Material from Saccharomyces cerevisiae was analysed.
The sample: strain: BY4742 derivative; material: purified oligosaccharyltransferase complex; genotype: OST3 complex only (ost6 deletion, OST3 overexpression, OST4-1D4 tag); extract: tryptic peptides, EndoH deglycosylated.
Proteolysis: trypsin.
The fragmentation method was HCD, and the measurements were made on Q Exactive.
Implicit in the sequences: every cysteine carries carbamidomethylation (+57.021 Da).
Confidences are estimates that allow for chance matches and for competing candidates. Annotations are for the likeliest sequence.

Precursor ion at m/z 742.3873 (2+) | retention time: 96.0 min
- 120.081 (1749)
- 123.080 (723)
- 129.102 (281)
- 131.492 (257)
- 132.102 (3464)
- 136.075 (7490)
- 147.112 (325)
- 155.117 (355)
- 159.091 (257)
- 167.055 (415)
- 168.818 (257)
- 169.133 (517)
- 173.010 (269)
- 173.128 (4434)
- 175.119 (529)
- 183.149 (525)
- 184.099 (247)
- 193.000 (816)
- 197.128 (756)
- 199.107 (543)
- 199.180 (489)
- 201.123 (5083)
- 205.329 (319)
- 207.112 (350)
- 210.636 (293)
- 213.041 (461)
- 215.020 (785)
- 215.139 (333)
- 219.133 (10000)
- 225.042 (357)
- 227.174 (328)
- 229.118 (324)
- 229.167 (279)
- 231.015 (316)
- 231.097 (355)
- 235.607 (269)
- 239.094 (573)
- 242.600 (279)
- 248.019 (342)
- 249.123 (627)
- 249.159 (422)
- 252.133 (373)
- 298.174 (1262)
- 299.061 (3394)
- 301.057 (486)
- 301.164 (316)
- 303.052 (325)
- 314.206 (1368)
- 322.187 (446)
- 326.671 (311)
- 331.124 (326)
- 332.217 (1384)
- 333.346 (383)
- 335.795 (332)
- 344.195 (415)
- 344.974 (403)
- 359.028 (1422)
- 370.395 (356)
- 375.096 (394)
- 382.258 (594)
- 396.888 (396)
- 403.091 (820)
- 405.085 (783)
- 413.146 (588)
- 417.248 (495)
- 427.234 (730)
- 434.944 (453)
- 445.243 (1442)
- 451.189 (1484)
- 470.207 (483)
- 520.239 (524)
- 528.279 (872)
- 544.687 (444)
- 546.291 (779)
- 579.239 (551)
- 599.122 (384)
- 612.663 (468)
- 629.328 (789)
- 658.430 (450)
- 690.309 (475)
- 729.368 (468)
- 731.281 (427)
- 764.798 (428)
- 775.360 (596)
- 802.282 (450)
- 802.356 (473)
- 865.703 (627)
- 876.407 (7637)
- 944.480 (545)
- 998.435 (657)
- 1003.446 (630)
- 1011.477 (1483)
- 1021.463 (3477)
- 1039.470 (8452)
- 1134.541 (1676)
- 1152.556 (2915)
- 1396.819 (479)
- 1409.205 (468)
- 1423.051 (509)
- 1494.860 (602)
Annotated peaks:
m/z 132.102: y1 +L
m/z 219.133: y2 +S
m/z 332.217: y3 +L
m/z 199.107: b2 +TP
m/z 298.174: b3 +V
m/z 445.243: b4 +F
m/z 546.291: b5 +T
m/z 876.407: b9
m/z 1039.470: b10 +Y
m/z 1152.556: b11 +I
m/z 201.123: y2-H2O
m/z 314.206: y3-H2O
m/z 427.234: b4-H2O
m/z 528.279: b5-H2O
m/z 629.328: b6-H2O
m/z 1021.463: b10-H2O
m/z 1134.541: b11-H2O
m/z 417.248: a4
m/z 1011.477: a10
m/z 169.133: PV-CO internal
m/z 197.128: PV internal
m/z 199.180: IL-CO internal
m/z 227.174: IL internal
m/z 249.123: FT internal
m/z 331.124: TGGD internal
m/z 344.195: PVF internal
m/z 120.081: imm. F
m/z 136.075: imm. Y
Candidate: TPVFTTGGDYILSL
Confidence: 99%
Alternative assignments: none
Modifications: none; Calculated mass: 1482.7606 Da; Explained intensity: 62%; Backbone bonds with an ion: 9 of 13; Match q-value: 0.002; Source protein: Nucleoporin POM152 (POM152, P39685); Protein positions: 782-795; Neutral mass: 1482.760 Da; Cleavage: one end was not made by the enzyme